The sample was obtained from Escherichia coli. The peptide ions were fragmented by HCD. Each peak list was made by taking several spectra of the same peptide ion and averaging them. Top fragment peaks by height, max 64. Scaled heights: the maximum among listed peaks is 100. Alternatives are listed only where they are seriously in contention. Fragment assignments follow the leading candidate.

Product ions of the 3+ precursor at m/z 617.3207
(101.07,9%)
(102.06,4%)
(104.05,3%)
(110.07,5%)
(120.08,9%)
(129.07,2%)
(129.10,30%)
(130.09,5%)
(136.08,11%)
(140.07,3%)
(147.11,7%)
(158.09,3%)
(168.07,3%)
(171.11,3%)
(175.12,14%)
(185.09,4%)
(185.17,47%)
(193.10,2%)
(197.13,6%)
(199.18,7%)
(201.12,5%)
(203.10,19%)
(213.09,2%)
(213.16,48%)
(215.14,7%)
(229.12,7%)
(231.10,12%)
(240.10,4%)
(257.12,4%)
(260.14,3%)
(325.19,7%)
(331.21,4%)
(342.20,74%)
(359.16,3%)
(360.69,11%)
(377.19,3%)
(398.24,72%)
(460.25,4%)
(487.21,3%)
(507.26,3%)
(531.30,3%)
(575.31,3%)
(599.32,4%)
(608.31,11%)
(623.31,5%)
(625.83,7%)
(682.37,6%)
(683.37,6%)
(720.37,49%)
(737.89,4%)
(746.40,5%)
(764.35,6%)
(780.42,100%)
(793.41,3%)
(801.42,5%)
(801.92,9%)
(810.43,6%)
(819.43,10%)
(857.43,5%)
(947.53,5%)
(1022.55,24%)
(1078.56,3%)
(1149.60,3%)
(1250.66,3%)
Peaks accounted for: imm Q 101.07, imm E 102.06, imm M 104.05, imm Y 136.08, y1-NH3 158.09, y1 175.12, a2 203.10, b2-H2O 213.09, b2 231.10, y3 331.21, b3 359.16, y6²⁺ 360.69, y4 460.25, b4 487.21, b9-H2O²⁺ 507.26, y10²⁺ 575.31, y5 623.31, y11²⁺ 625.83, y12²⁺ 682.37, y6 720.37, y13-NH3²⁺ 737.89, y13²⁺ 746.40, y7-H2O 801.42, y14-NH3²⁺ 801.92, y14²⁺ 810.43, y7 819.43, y8 947.53, y9 1078.56, y10 1149.60, y11 1250.66
Suggested sequence: TEQQLTAMKVPYEVGR
Chance of being right: 0.99
Modifications: none; Elemental formula: C80H132N22O26S; Share of listed intensity explained: 30%; Bond coverage: 13 of 15; Source protein: Soluble pyridine nucleotide transhydrogenase (sthA, P27306); Position in protein: 362-377; Species: Escherichia coli; Residues the ladder does not order: T1-E2, V14-G15